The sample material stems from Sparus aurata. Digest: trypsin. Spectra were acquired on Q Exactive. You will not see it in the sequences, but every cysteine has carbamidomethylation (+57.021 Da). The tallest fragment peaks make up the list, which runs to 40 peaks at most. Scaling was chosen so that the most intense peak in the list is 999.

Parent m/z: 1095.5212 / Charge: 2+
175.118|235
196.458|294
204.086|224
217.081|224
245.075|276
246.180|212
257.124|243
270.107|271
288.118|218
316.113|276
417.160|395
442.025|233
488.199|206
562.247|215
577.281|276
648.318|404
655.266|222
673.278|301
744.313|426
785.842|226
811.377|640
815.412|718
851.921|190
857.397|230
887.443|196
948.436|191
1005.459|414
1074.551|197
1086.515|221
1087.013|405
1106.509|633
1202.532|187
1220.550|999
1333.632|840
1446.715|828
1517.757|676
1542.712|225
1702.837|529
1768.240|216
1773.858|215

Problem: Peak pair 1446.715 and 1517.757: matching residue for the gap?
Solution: The two peaks differ by 71.042; this matches alanine (A), residue mass 71.037.

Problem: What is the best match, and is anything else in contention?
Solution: ATDEAGQALLNTGHYASDEVK (confident)

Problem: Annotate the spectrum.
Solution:
mz,ion
217.081,internal TD
245.075,internal DE
246.180,y2
257.124,internal AGQ
270.107,b3-H2O
288.118,b3
316.113,internal DEA
417.160,b4
488.199,b5
577.281,y5
648.318,y6
655.266,b7-H2O
673.278,b7
744.313,b8
811.377,y7
851.921,y16(2+)
857.397,b9
887.443,y17(2+)
948.436,y8
1005.459,y9
1086.515,prec-H2O(2+)
1087.013,prec-NH3(2+)
1106.509,y10
1202.532,y11-H2O
1220.550,y11
1333.632,y12
1446.715,y13
1517.757,y14
1542.712,b15
1702.837,y16
1773.858,y17

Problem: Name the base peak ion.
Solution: At m/z 1220.550 the ion is y11, which denotes the last 11 residues (NTGHYASDEVK), charge 1+.

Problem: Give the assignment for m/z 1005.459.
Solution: mz=1005.459; ion=y9; description=the last 9 residues (GHYASDEVK), charge 1+